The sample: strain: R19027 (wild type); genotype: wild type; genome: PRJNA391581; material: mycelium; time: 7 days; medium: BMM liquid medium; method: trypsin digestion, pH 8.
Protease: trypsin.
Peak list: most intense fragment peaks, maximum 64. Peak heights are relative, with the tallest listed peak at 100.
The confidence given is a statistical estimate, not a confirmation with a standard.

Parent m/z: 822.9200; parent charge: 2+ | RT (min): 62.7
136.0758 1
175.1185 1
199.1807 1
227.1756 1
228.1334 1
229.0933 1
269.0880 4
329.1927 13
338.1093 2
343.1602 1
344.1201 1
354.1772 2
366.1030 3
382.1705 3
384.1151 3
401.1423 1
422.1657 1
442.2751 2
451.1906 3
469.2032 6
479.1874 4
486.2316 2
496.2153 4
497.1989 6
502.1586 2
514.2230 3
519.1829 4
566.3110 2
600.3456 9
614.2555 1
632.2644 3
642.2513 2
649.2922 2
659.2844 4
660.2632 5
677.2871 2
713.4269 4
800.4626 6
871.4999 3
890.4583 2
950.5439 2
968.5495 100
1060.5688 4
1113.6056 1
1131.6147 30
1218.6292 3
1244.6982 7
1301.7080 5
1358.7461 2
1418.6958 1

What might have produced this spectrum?
DGNGGLYPASIGTLPGR 99%

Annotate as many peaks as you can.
{"y(1) +R": 175.12, "y(3) +PG": 329.19, "y(4) +L": 442.28, "y(6) +GT": 600.35, "y(7) +I": 713.43, "y(8) +S": 800.46, "y(9) +A": 871.50, "y(10) +P": 968.55, "y(11) +Y": 1131.61, "y(11)++": 566.31, "y(12) +L": 1244.70, "y(13) +G": 1301.71, "y(14) +G": 1358.75, "b(4)": 344.12, "b(5) +G": 401.14, "b(6) +L": 514.22, "b(7) +Y": 677.29, "y(10)-H2O": 950.54, "y(11)-H2O": 1113.61, "b(3)-H2O": 269.09, "b(5)-NH3": 384.12, "b(6)-H2O": 496.22, "b(6)-NH3": 497.20, "b(7)-H2O": 659.28, "b(7)-NH3": 660.26, "a(6)": 486.23, "a(7)": 649.29, "internal GGL": 228.13, "internal GNG": 229.09, "imm. Y": 136.08}

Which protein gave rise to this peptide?
RCC1-like domain-containing protein (SMACR_00722, A0A8S9A1E7), residues 406 to 422.

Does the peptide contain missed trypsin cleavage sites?
It has none.